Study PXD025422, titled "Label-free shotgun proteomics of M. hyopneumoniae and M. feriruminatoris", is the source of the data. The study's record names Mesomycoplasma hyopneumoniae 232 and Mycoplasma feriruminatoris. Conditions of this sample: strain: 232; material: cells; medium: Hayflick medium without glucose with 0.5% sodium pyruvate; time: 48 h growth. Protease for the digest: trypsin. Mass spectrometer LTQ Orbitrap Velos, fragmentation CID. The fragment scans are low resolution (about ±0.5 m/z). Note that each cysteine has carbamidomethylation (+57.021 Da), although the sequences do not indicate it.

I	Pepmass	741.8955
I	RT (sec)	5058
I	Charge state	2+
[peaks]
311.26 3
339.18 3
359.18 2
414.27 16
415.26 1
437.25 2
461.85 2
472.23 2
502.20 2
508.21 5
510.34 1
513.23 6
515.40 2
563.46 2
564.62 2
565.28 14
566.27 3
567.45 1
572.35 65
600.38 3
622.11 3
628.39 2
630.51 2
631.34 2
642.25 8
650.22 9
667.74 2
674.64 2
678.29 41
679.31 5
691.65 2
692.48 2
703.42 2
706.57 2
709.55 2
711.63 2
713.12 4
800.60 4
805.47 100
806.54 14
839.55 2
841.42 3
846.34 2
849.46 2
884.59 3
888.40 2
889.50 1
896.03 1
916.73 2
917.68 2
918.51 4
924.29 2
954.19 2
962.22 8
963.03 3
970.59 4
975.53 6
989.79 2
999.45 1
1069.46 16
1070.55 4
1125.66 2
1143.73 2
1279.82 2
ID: (pyro)-QEVPAGIYEVPIGK
Match confidence: very high, 99%
Elemental formula: C69H107N15O21 | Theoretical neutral mass: 1481.7766 Da | Precursor error: -0.1 ppm | Intensity explained: 74% | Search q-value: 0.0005 | Species: Mesomycoplasma hyopneumoniae
Annotated peaks:
mz,ion
414.27,y4
513.23,y5
642.25,y6
805.47,y7
918.51,y8
975.53,y9
572.35,y11^2
508.21,b5
565.28,b6
678.29,b7
841.42,b8
1069.46,b10
415.26,y4 13C
566.27,b6 13C
679.31,b7 13C
806.54,y7 13C
1070.55,b10 13C